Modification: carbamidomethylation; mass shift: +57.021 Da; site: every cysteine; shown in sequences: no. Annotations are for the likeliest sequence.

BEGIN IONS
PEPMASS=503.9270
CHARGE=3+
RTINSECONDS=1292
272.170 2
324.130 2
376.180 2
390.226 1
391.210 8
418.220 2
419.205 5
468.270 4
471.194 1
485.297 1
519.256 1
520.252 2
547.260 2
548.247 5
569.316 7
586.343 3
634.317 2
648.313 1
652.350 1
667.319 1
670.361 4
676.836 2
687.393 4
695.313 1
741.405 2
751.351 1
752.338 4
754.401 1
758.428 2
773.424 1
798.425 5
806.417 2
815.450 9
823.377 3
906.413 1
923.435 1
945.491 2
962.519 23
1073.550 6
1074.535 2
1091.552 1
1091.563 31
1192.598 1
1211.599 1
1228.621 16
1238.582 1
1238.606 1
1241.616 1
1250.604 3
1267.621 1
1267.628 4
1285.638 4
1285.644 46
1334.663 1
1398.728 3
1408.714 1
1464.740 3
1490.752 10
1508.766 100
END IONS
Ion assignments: y2 (272.17) | y4 (485.30) | y5 (586.34) | y6 (687.39) | y7 (758.43) | y8 (815.45) | y9 (962.52) | y10 (1091.56) | y11 (1228.62) | y12 (1285.64) | y13 (1398.73) | b4 (419.21) | b5 (548.25) | b6 (695.31) | b7 (752.34) | b8 (823.38) | b12 (1238.58) | y4-NH3 (468.27) | y5-NH3 (569.32) | y6-NH3 (670.36) | y7-NH3 (741.41) | y8-NH3 (798.43) | y9-NH3 (945.49) | y10-H2O (1073.55) | y10-NH3 (1074.54) | y11-NH3 (1211.60) | y12-H2O (1267.63) | y12-H2O^2 (634.32) | b9-H2O (906.41) | a4 (391.21) | a5 (520.25) | a6 (667.32) | int. GHE (324.13)
Interpretation: (pyro)-QIGHEFGATTGRPR
Chance of being right: 0.99
Runners-up: none
PTMs: cyclisation to pyroglutamate on the N-terminus | Formula: C65H100N22O20 | Mass error: +7.1 ppm | Intensity explained: 47% | Cleavages seen: 11 of 13 | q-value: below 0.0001 | Protein match: Adenylosuccinate synthetase (purA, A0A3M7L9B8) | Position in protein: 291-304 | Species: Chryseobacterium nematophagum | Residues whose order the peaks leave open: G11-R12, P13-R14

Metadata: Sample source (organism): Chryseobacterium nematophagum. Conditions of this sample: material: culture supernatant (secreted proteins); time: overnight culture; extract: TCA precipitation. Cleaved with trypsin. The instrument used was timsTOF HT.